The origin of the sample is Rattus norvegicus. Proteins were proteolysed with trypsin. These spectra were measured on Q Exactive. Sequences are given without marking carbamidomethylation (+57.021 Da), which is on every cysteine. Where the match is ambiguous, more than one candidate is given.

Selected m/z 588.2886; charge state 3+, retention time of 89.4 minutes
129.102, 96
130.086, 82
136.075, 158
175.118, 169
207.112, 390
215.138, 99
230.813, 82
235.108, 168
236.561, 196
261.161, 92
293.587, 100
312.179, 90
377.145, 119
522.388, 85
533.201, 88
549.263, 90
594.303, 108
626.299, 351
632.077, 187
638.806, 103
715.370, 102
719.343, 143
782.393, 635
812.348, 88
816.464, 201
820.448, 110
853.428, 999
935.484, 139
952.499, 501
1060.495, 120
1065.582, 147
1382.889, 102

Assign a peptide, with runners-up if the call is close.
FSSGGDFLVAGVGQEHR
Confidence in the match: 99%

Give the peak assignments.
y1 175.12; a2 207.11; b2 235.11; int. FL 261.16; y2 312.18; int. GGDF 377.15; b6-H2O 533.20; y5 626.30; y7 782.39; y8 853.43; y9 952.50; y10 1065.58

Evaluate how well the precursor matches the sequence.
By calculation the m/z is 588.2884, which means an error of +0.3 ppm.

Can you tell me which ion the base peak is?
What appears at m/z 853.428 is y8, namely the last 8 residues (AGVGQEHR), charge 1+.

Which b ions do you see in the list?
b2.